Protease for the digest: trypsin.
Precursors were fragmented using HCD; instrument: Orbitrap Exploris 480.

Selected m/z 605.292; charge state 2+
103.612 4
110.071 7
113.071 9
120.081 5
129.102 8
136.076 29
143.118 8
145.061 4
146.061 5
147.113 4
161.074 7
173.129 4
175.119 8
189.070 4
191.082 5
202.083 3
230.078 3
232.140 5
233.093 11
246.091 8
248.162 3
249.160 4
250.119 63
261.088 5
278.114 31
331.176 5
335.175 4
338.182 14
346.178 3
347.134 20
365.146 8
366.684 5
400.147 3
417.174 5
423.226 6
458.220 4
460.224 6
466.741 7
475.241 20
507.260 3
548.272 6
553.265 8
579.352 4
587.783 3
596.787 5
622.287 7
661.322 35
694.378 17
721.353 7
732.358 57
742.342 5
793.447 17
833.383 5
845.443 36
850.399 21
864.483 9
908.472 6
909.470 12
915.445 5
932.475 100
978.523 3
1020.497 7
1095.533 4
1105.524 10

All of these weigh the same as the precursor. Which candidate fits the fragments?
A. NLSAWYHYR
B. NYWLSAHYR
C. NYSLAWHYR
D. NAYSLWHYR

Selected: C, NYSLAWHYR.

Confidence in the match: very likely
Peaks accounted for: 110.07 imm. H | 136.08 imm. Y | 175.12 y(1) | 250.12 a(2) | 261.09 b(2)-NH3 | 278.11 b(2) | 338.18 y(2) | 347.13 b(3)-H2O | 365.15 b(3) | 366.68 y(5)^2+ | 423.23 y(6)^2+ | 460.22 b(4)-H2O | 466.74 y(7)^2+ | 475.24 y(3) | 548.27 y(8)^2+ | 596.79 p-NH3^2+ | 661.32 y(4) | 732.36 y(5) | 845.44 y(6) | 915.45 y(7)-NH3 | 932.48 y(7) | 1095.53 y(8)